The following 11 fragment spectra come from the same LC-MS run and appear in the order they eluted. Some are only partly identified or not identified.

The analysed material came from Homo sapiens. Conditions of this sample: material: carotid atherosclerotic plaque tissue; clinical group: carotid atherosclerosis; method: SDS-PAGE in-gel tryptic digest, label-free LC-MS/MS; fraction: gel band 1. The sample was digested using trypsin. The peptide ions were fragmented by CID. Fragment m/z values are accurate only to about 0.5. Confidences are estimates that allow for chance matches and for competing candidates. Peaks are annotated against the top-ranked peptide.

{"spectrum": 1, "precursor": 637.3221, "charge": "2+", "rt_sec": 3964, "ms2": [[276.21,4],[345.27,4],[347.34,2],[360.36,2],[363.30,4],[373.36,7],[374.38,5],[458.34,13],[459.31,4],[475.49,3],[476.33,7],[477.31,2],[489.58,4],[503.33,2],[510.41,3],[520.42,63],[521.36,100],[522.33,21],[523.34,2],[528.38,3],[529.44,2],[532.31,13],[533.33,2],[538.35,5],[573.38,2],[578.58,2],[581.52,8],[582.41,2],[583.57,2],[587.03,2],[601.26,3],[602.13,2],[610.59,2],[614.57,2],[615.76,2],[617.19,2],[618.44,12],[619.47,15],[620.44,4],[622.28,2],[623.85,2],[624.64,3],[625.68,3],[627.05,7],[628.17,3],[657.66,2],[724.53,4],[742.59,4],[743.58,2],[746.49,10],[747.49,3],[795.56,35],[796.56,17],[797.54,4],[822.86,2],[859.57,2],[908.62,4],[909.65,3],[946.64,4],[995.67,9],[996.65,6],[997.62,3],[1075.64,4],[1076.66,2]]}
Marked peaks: 347.34 y2, 458.34 y3-NH3, 459.31 y3-NH3 isotope, 475.49 y3, 510.41 b5-H2O, 528.38 b5, 532.31 y4, 533.33 y4 isotope, 724.53 b7-H2O, 742.59 b7, 743.58 b7 isotope, 746.49 y6, 747.49 y6 isotope, 946.64 y8, 1075.64 y9, 1076.66 y9 isotope
Best hit: VVESLDVGQD[+57.0215]R
Certainty: toss-up, 40%

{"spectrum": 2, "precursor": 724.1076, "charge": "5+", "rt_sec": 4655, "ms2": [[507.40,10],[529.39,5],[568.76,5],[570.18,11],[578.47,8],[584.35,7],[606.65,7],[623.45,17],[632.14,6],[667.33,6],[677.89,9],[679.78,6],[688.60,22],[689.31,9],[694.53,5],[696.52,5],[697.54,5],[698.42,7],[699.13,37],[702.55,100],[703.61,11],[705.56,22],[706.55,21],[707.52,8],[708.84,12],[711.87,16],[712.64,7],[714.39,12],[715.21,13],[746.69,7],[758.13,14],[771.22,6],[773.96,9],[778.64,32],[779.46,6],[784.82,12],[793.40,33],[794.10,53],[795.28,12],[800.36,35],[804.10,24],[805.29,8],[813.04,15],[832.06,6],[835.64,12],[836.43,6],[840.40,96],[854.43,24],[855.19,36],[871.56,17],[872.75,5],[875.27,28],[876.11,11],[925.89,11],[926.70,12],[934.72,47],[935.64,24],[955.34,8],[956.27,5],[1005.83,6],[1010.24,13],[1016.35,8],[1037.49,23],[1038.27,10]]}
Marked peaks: 758.13 b13 2+, 793.40 b14 2+, 855.19 y14 2+, 875.27 b15 2+, 934.72 y15 2+, 1016.35 y16 2+, 1037.49 a9 or y26 3+
Best hit: C[+57.0215]VC[+57.0215]SPGYQLHPSQAYC[+57.0215]TDDN[+0.9840]EC[+57.0215]LRDPC[+57.0215]KGK
Certainty: long shot, 25%
Close rivals: C[+57.0215]VC[+57.0215]SPGYQ[+0.9840]LHPSQAYC[+57.0215]TDDNEC[+57.0215]LRDPC[+57.0215]KGK - long shot, 5%; C[+57.0215]VC[+57.0215]SPGYQLHPSQ[+0.9840]AYC[+57.0215]TDDNEC[+57.0215]LRDPC[+57.0215]KGK - long shot, 5%

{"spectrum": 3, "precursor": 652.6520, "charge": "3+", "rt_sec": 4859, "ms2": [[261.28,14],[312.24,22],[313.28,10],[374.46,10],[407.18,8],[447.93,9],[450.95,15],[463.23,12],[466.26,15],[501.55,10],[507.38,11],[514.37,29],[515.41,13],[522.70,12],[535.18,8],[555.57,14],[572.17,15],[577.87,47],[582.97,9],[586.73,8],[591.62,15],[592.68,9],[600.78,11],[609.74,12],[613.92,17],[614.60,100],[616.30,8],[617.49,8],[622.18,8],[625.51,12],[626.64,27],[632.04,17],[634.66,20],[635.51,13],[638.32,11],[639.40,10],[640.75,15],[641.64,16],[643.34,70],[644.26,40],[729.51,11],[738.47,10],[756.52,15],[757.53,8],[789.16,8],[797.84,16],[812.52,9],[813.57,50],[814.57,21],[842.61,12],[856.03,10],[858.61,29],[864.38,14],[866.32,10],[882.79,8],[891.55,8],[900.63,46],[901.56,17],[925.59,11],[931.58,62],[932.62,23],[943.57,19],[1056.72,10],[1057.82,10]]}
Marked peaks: 312.24 y2, 450.95 y8 2+, 507.38 y9 2+, 514.37 y4, 515.41 y4 isotope, 614.60 y11 2+, 643.34 y5, 729.51 b7 or y13 2+, 738.47 y6-H2O, 756.52 y6, 757.53 y6 isotope, 813.57 y7, 814.57 y7 isotope, 842.61 b8, 891.55 b17 2+, 900.63 y8, 901.56 y8 isotope, 943.57 b9, 1056.72 b10
Best hit: IGGDRN[+0.9840]DITLSGLESDHR
Certainty: likely, 70%

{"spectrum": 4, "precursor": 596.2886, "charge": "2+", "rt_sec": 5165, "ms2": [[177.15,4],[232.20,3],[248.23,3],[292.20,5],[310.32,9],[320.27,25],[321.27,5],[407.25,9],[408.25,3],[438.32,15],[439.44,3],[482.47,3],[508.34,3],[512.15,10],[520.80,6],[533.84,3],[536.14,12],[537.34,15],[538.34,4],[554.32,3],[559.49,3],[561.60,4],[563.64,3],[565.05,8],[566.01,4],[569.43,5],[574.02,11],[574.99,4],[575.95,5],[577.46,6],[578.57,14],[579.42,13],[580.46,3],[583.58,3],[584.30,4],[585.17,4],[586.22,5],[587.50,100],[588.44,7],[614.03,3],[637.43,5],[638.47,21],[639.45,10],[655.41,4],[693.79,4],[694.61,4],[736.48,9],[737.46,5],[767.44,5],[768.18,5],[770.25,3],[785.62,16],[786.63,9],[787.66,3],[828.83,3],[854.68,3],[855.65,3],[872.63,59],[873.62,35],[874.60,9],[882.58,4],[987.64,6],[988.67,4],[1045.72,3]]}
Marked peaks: 177.15 a1, 310.32 y2, 320.27 b2, 407.25 b3, 408.25 b3 isotope, 438.32 y3, 439.44 y3 isotope, 537.34 y4, 538.34 y4 isotope, 554.32 b4, 587.50 p-H2O 2+, 637.43 b5-H2O, 638.47 y5, 639.45 y5 isotope, 655.41 b5, 736.48 b6-H2O, 737.46 b6-H2O isotope, 785.62 y6, 786.63 y6 isotope, 872.63 y7, 873.62 y7 isotope, 882.58 b7, 987.64 y8, 988.67 y8 isotope, 1045.72 b8
Best hit: [+57.0215]-FDSFTVQYK
Certainty: likely, 75%
Close rivals: FD[+57.0215]SFTVQYK - long shot, 10%

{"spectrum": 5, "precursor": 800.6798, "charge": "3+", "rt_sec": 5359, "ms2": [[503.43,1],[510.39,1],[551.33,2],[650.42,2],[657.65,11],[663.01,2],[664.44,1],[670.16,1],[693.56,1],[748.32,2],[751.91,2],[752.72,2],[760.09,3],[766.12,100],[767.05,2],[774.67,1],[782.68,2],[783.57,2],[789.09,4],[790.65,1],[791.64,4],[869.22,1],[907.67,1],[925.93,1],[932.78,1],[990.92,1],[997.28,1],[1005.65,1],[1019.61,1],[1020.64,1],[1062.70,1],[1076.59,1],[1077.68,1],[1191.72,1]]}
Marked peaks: none made
Best hit: no peptide assigned

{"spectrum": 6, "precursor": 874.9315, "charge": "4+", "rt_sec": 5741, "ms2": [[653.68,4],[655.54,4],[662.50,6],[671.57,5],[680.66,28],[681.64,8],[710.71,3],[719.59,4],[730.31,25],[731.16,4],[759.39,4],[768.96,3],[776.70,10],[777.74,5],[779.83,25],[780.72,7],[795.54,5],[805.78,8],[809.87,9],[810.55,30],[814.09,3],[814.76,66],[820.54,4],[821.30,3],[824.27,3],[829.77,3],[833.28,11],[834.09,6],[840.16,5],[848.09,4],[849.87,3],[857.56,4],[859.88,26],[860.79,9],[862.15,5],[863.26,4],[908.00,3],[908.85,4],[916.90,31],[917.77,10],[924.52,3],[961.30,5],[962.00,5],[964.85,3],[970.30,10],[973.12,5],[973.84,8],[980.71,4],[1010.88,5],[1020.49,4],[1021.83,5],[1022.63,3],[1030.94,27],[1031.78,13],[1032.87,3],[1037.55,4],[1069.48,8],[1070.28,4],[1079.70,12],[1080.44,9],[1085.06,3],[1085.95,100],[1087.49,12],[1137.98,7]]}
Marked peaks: 730.31 y13 2+, 776.70 b15 2+, 779.83 y14 2+, 833.28 b16 2+, 859.88 y15 2+, 916.90 y16 2+, 970.30 b18 2+ or b28-H2O 3+, 973.84 y17 2+, 1030.94 y18 2+, 1037.55 b10, 1085.95 y30 3+, 1087.49 y19 2+
Best hit: IEPSSSHVAEGQTLDLNC[+57.0215]VVPGQ[+0.9840]AHAQVTWHK
Certainty: long shot, 20%
Close rivals: IEPSSSHVAEGQTLDLNC[+57.0215]VVPGQAHAQ[+0.9840]VTWHK - long shot, 15%; IEPSSSHVAEGQTLDLN[+0.9840]C[+57.0215]VVPGQAHAQVTWHK - long shot, 15%

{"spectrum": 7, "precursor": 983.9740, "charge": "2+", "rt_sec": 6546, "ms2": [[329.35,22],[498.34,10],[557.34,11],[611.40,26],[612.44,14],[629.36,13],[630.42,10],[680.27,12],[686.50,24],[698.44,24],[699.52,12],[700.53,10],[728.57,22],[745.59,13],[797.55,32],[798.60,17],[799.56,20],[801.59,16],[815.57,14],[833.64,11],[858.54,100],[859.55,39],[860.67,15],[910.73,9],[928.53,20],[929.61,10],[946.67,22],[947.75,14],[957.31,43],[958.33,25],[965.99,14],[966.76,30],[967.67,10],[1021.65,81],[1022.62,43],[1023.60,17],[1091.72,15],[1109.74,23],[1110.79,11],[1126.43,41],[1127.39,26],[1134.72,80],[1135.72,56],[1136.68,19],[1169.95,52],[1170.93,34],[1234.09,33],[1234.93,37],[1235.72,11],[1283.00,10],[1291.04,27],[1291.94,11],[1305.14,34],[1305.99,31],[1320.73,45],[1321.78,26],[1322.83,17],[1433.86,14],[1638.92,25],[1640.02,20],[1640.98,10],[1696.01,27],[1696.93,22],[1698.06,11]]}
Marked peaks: none made
Best hit: unassigned

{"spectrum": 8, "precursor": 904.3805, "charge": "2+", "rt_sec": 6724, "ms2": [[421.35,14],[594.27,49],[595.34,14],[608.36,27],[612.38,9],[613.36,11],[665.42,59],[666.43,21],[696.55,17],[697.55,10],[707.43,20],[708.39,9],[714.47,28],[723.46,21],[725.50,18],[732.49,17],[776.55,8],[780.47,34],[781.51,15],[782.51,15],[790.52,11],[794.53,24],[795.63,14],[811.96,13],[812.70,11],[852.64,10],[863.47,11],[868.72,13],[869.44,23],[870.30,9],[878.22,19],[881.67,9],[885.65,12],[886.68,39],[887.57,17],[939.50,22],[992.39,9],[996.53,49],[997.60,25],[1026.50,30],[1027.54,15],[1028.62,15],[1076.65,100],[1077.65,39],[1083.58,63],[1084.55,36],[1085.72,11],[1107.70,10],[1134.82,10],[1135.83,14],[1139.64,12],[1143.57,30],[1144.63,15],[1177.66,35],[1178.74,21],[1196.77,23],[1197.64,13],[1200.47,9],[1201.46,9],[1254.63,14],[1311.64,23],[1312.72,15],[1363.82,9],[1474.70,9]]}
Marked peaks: none made
Best hit: not identified

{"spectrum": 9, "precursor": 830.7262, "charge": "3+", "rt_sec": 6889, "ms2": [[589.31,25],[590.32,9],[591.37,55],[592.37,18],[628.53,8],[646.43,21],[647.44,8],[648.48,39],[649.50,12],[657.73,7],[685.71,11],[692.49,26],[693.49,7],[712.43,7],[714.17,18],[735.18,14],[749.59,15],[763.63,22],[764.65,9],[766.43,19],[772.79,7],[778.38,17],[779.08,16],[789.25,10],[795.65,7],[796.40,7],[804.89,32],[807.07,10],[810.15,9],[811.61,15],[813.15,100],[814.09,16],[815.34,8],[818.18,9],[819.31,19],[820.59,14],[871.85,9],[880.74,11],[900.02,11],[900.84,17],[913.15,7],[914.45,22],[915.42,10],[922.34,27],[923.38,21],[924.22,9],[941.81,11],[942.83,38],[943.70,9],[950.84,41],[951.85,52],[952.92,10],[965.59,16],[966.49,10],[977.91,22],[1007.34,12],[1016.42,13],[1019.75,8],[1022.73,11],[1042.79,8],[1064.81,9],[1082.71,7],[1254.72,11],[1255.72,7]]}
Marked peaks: 589.31 b6 or y11 2+, 591.37 y5, 592.37 y5 isotope, 648.48 b12-H2O 2+, 657.73 b12 2+, 692.49 y6, 693.49 y6 isotope, 714.17 b13 2+, 763.63 b14 2+ or y7, 789.25 y14 2+, 807.07 b15 2+, 900.02 b17 2+, 914.45 b9, 915.42 b9 isotope, 950.84 b18 2+, 951.85 y17 2+, 965.59 y9, 966.49 y9 isotope, 1016.42 y18 2+, 1042.79 y19-H2O 2+
Best hit: ASTEAEPEVD[+57.0215]NLLVSDATPDGFR
Certainty: long shot, 20%
Close rivals: ASTEAEPEVDNLLVSD[+57.0215]ATPDGFR - long shot, 10%

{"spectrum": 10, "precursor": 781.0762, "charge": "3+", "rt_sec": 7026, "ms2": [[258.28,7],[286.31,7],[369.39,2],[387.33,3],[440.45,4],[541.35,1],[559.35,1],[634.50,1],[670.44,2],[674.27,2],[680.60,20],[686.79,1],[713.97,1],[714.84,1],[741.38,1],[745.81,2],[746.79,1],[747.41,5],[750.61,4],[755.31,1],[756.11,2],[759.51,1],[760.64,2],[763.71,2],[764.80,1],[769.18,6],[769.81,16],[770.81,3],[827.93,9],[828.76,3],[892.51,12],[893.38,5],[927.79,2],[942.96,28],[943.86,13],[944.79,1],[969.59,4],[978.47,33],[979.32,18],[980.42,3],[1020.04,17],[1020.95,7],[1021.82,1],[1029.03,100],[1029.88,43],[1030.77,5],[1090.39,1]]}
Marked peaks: 258.28 a2, 286.31 b2, 387.33 b3, 827.93 y14 2+, 942.96 y16 2+, 978.47 y17 2+, 1029.03 y18 2+
Best hit: D[+57.0215]LTATEVQSETALLTWRPPR
Certainty: long shot, 25%
Close rivals: [+57.0215]-DLTATEVQSETALLTWRPPR - long shot, 15%

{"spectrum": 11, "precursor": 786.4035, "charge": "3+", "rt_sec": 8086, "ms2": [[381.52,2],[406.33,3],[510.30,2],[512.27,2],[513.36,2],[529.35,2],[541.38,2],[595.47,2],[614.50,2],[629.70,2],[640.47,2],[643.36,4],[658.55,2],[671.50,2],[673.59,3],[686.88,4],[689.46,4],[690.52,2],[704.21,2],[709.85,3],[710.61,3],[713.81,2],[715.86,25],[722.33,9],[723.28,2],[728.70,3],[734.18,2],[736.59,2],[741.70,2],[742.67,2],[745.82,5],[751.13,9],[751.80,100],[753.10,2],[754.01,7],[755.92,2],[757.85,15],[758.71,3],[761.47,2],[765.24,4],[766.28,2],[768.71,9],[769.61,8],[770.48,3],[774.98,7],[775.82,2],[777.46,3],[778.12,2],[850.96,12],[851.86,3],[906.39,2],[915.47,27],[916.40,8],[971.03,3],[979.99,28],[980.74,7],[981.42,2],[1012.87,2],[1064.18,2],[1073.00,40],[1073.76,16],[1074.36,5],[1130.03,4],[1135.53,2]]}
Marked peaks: 722.33 y14 2+, 757.85 y15 2+, 850.96 y16 2+, 915.47 y17 2+ or b7, 979.99 y18 2+, 1073.00 y19 2+
Best hit: VNWEEE[+57.0215]AASGLLTSLKDNVPK
Certainty: long shot, 20%
Close rivals: VNWEEEAASGLLTSLKD[+57.0215]NVPK - long shot, 15%